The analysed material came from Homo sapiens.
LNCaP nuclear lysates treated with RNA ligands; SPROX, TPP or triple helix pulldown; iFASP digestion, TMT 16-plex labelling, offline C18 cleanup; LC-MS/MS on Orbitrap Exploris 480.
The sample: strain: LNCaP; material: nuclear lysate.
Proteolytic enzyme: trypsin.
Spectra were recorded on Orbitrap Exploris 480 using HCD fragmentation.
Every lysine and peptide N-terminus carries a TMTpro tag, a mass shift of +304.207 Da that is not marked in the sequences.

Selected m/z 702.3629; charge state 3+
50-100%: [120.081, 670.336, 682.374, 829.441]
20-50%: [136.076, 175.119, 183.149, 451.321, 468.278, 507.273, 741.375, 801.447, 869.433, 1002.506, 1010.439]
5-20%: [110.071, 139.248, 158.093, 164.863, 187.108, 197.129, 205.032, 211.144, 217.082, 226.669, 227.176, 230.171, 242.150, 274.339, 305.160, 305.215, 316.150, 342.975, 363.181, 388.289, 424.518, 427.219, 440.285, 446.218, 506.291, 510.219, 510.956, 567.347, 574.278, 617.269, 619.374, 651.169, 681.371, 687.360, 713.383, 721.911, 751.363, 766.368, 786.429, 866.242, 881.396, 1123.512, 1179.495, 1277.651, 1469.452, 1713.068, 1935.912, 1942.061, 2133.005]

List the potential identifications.
YVDFPITDVLQM[+15.9949]MGR
Chance of being right: 98%

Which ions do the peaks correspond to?
mz,ion
682.374,b3
120.081,immonium F
829.441,b4
1002.506,y9-CH4SO
175.119,y1
136.076,immonium Y
801.447,a4
468.278,b1
786.429,y7-CH4SO
305.215,intact tag
687.360,y6-CH4SO
158.093,y1-NH3
440.285,a1
567.347,b2
446.218,y4-CH4SO
574.278,y5-CH4SO
316.150,int(TDV)
751.363,y6
363.181,y3
427.219,int(PITD)
510.219,y4

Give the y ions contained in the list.
y1, y3, y4 and y6.

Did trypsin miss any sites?
Zero.

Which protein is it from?
Activating signal cointegrator 1 complex subunit 3 (ASCC3, Q8N3C0), residues 1675 to 1689.